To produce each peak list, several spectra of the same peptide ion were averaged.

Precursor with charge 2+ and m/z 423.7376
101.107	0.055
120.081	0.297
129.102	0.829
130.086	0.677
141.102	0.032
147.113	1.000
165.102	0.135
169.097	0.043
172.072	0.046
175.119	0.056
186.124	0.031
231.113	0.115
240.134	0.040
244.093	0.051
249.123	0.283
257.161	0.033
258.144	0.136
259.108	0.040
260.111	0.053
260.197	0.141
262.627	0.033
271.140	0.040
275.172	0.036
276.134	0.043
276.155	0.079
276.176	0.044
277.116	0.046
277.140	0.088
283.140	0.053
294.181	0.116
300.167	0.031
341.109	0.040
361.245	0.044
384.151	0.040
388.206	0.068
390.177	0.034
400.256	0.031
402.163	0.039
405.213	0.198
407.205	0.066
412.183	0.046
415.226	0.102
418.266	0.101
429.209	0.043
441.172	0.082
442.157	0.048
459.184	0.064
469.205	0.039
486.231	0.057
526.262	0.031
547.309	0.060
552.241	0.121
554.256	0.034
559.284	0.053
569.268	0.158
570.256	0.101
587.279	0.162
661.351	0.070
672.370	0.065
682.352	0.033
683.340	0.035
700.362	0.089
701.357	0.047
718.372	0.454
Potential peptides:
* KGNEGTIK [99%]
Modified residues: none
Theoretical neutral mass: 845.4607 Da
Matched intensity: 65%
Cleavages seen: 7 of 7
Protein match: L-cystine-binding protein TcyJ (tcyJ, P0AEM9)
Taxon: Escherichia coli
Residues the ladder does not order: none
Interpreted peaks: 147.113 [y1 +K]; 260.197 [y2 +I]; 361.245 [y3 +T]; 418.266 [y4 +G]; 547.309 [y5 +E]; 661.351 [y6 +N]; 718.372 [y7 +G]; 186.124 [b2 +KG]; 300.167 [b3 +N]; 429.209 [b4 +E]; 486.231 [b5 +G]; 587.279 [b6 +T]; 700.362 [b7 +I]; 129.102 [y1-H2O]; 130.086 [y1-NH3]; 400.256 [y4-H2O]; 169.097 [b2-NH3]; 283.140 [b3-NH3]; 412.183 [b4-NH3]; 469.205 [b5-NH3]; 569.268 [b6-H2O]; 570.256 [b6-NH3]; 682.352 [b7-H2O]; 683.340 [b7-NH3]; 101.107 [a1]; 559.284 [a6]; 672.370 [a7]; 415.226 [precursor-NH3(2+)]; 172.072 [internal GN]; 244.093 [internal NE]; 402.163 [internal NEGT]; 701.357 [b7 isotope]

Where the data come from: Source organism: Escherichia coli. Fragmentation was done with HCD.